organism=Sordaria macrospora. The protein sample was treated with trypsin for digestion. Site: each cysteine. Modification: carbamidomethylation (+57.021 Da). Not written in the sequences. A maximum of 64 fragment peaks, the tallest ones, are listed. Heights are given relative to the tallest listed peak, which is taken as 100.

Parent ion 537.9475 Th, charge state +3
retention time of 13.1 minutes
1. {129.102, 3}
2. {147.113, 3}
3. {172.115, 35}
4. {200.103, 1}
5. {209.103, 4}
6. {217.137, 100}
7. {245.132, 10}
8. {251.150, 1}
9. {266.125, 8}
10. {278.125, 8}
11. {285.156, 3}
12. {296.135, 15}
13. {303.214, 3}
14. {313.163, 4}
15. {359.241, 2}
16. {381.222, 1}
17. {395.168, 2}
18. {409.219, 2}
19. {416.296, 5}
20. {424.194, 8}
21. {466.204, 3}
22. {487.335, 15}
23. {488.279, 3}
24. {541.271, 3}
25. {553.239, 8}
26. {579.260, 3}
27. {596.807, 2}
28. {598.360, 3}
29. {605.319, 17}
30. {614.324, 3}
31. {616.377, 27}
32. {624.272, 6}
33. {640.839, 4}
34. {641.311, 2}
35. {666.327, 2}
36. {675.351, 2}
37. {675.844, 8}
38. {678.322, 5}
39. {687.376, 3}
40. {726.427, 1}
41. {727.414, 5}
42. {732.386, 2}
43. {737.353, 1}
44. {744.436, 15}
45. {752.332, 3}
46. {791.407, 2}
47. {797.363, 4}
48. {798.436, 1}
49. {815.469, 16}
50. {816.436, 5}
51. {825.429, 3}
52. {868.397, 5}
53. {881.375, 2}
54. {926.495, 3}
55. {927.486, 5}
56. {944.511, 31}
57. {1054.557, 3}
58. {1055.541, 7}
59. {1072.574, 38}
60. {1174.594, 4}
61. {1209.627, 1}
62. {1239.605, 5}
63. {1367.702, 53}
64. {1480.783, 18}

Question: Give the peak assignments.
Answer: {"147.113": "y1 +K", "303.214": "y2 +R", "416.296": "y3 +L", "487.335": "y4 +A", "616.377": "y5 +E", "744.436": "y6 +Q", "815.469": "y7 +A", "944.511": "y8 +E", "1072.574": "y9 +Q", "1209.627": "y10 +H", "605.319": "y10²⁺", "640.839": "y11²⁺ +A", "1367.702": "y12 +S", "1480.783": "y13 +I", "245.132": "b2 +MI", "797.363": "b7", "868.397": "b8 +A", "129.102": "y1-H2O", "598.360": "y5-H2O", "726.427": "y6-H2O", "727.414": "y6-NH3", "926.495": "y8-H2O", "927.486": "y8-NH3", "1054.557": "y9-H2O", "1055.541": "y9-NH3", "596.807": "y10-NH3²⁺", "675.351": "y12-H2O²⁺", "675.844": "y12-NH3²⁺", "732.386": "y13-NH3²⁺", "217.137": "a2", "200.103": "AQ internal", "209.103": "AH internal", "266.125": "HQ internal", "278.125": "SAH-H2O internal", "296.135": "SAH internal", "395.168": "HQE internal", "409.219": "ISAH internal", "424.194": "SAHQ internal", "466.204": "AHQE internal"}

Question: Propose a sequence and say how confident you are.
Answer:
* MISAHQEAQEALRK, 99%

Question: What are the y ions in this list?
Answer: y1, y2, y3, y4, y5, y6, y7, y8, y9, y10, y11, y12 and y13.

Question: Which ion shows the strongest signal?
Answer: You are looking at a2 at m/z 217.137, which corresponds to the first 2 residues (MI), charge 1+, minus CO.